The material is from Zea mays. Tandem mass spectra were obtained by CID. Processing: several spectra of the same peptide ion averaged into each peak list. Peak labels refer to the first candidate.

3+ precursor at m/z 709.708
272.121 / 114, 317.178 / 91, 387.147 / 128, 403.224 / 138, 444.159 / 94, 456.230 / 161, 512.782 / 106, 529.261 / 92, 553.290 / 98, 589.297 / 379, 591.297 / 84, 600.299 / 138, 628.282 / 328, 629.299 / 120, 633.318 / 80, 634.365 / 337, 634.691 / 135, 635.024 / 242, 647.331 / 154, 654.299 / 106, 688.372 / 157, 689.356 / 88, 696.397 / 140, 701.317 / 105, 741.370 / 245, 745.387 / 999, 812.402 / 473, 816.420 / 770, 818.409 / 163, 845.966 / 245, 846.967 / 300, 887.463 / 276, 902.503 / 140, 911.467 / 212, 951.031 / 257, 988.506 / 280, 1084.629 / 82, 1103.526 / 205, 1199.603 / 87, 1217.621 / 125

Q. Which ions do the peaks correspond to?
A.
mz,ion
745.387,y6+
816.420,y7+
812.402,b9+
589.297,y4+
628.282,b7+
988.506,y9+
887.463,y8+
741.370,b8+
911.467,b10+
1103.526,y10+
688.372,y5+
600.299,y11-NH3++
403.224,y3+
1199.603,y11-NH3+

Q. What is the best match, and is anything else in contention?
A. AIEGEGAIAVLDTAAGVWLDR
P(correct): 0.99
Alternatives: -

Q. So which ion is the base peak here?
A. The ion y6+ accounts for m/z 745.387: the last 6 residues (GVWLDR), charge 1+.

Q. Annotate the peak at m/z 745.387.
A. m/z 745.387 is identified as y6+, representing the last 6 residues (GVWLDR), charge 1+.